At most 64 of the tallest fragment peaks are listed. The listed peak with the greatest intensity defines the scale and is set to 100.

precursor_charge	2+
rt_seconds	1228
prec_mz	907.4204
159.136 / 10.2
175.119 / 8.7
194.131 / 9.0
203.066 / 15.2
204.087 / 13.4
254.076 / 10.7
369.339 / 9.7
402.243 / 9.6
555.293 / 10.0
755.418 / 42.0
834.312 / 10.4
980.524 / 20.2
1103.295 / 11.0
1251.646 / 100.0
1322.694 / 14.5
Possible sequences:
  SDDSSAPSSPQPQQNIR [90%]
Modifications: none | Calculated mass: 1812.8238 Da | Backbone bonds with an ion: 7 of 16 | Source protein: Uncharacterized protein (DDB_G0293414, Q54BU8) | Taxon: Dictyostelium discoideum | Observed mass: 1812.826 Da
Labelled peaks:
- y1, 175.119
- y3, 402.243
- y6, 755.418
- y8, 980.524
- y11, 1251.646
- y12, 1322.694
- b2, 203.066
- b9, 834.312

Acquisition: The specimen is from Dictyostelium discoideum. Conditions of this sample: strain: AX3; genotype: wild type; treatment: immunoprecipitation with anti-O-Ser-fucose antibody; extract: anti-FOS immunoprecipitate. The peptides result from digestion with trypsin. The fragmentation method was HCD, and the measurements were made on Q Exactive Plus.